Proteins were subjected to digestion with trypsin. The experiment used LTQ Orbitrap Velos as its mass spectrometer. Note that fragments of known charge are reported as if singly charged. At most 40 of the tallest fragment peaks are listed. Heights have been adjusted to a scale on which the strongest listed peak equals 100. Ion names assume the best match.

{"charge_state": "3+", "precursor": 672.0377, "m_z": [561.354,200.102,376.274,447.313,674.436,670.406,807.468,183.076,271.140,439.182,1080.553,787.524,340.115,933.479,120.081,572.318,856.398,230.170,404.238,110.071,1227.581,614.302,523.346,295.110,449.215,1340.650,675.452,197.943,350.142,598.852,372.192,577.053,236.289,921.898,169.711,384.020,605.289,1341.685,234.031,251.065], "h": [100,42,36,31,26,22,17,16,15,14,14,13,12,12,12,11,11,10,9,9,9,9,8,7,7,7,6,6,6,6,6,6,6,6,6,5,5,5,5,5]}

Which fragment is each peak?
y1 376.274, y2 447.313, y3 561.354, y4 674.436, y5 787.524, b2 200.102, b3 271.140, b4 372.192, b9 933.479, b10 1080.553, b11 1227.581, b11++ 614.302, b12 1340.650, b2-NH3 183.076, b11-H2O++ 605.289, int(FM[Oxidation]) 295.110, int(PDHV) 449.215, Imm-H 110.071, Imm-F 120.081, intact tag 230.170

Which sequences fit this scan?
AQATPDHVLFM[Oxidation]LLNAK[TMT6plex]
Probability: 0.99
Also possible: -

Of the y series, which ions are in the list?
y1, y2, y3, y4 and y5.

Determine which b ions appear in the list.
b2, b3, b4, b9, b10, b11 and b12.

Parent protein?
Disco-interacting protein 2 homolog B (Dip2b, Q3UH60), residues 997 to 1012.